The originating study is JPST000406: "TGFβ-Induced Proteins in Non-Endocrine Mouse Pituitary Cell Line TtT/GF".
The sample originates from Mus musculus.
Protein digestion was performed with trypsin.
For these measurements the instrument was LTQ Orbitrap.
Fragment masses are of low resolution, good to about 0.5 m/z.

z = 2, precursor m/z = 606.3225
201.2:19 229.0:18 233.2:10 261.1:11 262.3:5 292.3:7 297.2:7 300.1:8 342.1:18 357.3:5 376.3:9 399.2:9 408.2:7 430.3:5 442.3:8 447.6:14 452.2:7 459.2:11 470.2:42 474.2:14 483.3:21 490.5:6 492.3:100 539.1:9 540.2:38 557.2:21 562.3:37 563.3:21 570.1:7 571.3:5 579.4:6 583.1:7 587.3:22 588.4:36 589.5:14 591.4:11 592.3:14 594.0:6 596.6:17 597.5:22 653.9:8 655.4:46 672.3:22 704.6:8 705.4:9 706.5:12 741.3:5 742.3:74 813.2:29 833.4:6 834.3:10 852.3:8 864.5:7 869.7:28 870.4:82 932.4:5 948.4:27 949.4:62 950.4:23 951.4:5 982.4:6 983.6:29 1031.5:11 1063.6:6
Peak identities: 492.3 -> y9 2+, 870.4 -> y8, 742.3 -> y6, 655.4 -> y5, 470.2 -> b5, 540.2 -> y4, 813.2 -> y7, 597.5 -> p-H2O 2+, 672.3 -> b7, 557.2 -> b6, 483.3 -> y9-H2O 2+, 201.2 -> a2, 342.1 -> b3, 229.0 -> b2, 1031.5 -> b10, 399.2 -> b4, 539.1 -> b6-H2O, 852.3 -> y8-H2O, 452.2 -> b5-H2O, 741.3 -> a8, 932.4 -> b9
Match: DILGASDPYVR(+6.02) (0.99)
Molecular formula: C47[13C]6H84N14O18
Calculated monoisotopic mass: 1210.6289 Da
Mass error: +1.3 ppm
Matched intensity: 51%
Bonds covered: 8 of 10
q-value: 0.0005
Source protein: E3 ubiquitin-protein ligase NEDD4 (Nedd4, P46935)
Neutral mass: 1210.630 Da
Stretches of unproven order: D1-I2, P8-Y9